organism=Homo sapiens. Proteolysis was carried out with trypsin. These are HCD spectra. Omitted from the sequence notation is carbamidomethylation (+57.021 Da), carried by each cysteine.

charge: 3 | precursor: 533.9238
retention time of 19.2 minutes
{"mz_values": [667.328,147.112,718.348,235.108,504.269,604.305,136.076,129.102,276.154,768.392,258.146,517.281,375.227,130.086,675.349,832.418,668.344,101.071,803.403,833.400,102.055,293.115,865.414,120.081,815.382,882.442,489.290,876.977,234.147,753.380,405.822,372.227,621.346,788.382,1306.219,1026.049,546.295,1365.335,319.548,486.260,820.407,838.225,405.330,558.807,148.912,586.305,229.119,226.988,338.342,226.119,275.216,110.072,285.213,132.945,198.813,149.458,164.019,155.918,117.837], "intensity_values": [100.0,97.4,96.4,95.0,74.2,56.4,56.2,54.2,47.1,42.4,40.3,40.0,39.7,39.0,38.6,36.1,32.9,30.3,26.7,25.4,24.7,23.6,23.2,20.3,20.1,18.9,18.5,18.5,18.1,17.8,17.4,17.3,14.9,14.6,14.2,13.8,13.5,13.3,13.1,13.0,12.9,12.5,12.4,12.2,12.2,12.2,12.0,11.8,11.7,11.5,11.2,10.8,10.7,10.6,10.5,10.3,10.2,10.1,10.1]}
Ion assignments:
immonium E	102.055
y1-H2O	129.102
y1-NH3	130.086
immonium Y	136.076
y1	147.112
int. EV	229.119
y2-H2O	258.146
y2	276.154
int. YE	293.115
y3	375.227
y4-H2O	486.260
y4	504.269
b5	517.281
b6-H2O	586.305
b6	604.305
y5	667.328
b7	718.348
y6	768.392
Candidate: GTRTTSNNTYEVEK (99%)
Modified residues: none
Calculated mass: 1598.7536 Da
Intensity explained: 53%
Bonds covered: 9 of 13
Taxon: Homo sapiens
Measured neutral mass: 1598.750 Da
Order not shown by the fragments: G1-T5